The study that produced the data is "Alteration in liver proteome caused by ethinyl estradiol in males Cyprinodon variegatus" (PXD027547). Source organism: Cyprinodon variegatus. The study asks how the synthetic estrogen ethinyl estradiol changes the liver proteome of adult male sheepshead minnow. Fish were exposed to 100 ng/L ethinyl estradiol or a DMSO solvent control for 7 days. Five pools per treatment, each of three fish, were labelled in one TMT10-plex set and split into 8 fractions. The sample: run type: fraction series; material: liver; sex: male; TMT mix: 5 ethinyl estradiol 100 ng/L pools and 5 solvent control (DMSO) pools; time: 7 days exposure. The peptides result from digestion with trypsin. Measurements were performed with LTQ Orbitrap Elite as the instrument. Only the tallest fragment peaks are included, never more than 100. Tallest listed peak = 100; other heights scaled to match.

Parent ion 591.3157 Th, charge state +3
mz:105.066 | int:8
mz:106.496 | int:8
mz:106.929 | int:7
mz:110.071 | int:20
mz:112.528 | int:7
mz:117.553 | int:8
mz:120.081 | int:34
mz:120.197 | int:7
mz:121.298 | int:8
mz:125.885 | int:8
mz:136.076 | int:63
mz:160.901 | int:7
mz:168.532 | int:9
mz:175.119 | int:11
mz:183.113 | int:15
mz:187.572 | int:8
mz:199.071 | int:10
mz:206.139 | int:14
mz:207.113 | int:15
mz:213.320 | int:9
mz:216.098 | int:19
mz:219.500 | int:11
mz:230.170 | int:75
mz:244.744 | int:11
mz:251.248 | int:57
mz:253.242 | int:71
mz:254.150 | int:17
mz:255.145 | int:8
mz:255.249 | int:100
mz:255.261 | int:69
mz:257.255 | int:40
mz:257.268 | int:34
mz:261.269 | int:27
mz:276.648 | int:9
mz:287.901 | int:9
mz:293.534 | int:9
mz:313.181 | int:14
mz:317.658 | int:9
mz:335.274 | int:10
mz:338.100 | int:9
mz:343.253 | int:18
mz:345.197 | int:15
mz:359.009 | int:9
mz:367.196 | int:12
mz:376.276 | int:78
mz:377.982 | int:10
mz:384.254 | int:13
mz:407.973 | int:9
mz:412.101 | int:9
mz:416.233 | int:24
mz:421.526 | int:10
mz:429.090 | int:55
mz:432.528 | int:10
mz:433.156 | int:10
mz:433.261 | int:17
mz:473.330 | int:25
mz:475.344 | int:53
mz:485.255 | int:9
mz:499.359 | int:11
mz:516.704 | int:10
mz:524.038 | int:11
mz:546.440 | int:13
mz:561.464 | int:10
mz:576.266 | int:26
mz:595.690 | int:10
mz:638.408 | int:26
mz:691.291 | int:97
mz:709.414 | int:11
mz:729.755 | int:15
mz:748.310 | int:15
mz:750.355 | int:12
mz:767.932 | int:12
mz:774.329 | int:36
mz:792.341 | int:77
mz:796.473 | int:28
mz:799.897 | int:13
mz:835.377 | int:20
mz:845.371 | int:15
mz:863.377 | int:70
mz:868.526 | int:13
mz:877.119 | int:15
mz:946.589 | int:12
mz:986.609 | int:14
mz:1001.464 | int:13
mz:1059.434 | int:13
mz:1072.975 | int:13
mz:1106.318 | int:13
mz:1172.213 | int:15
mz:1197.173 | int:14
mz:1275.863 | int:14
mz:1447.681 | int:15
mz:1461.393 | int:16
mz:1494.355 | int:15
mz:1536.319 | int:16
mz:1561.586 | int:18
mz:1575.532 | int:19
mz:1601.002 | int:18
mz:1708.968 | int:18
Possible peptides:
- (tmt)-DAC(cam)DTALSAYVK(tmt), 0.99
Molecular formula: C71[13C]8H128N16[15N]2O25S; Theoretical neutral mass: 1770.9228 Da; Mass error: +1.4 ppm; Matched intensity: 34%
Annotation:
mz,ion
691.291,b4
376.276,y1
792.341,b5
230.170,tag ion
863.377,b6
136.076,imm. Y
475.344,y2
774.329,b5-H2O
796.473,y5
576.266,b3
638.408,y3
416.233,b2
835.377,a6
845.371,b6-H2O
345.197,b1